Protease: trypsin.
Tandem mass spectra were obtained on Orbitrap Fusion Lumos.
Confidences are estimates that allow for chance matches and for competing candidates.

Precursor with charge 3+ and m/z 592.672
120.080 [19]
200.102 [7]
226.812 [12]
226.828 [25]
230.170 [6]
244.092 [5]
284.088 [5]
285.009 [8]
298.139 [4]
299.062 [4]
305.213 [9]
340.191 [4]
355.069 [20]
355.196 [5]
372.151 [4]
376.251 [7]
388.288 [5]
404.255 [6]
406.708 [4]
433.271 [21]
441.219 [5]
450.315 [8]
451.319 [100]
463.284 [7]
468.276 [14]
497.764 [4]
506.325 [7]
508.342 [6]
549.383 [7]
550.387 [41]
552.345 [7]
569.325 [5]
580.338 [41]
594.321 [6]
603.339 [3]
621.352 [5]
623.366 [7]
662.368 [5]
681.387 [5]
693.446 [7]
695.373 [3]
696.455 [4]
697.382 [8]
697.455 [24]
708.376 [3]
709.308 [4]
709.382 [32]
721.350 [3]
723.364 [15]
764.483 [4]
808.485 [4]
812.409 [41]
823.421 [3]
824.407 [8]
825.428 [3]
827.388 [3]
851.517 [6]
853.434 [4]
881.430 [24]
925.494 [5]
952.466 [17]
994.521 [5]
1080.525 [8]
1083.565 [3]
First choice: (tmtpro)-YTQDISALEK(tmtpro), 99%
Calculated mass: 1774.9962 Da | Explained intensity: 29% | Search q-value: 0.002 | Measured neutral mass: 1774.994 Da
Peak assignments:
305.213,cleaved tag
451.319,y1
468.276,b1
569.325,b2
693.446,y3
697.382,b3
764.483,y4
812.409,b4
851.517,y5
925.494,b5
994.521,b6-H2O
1083.565,b7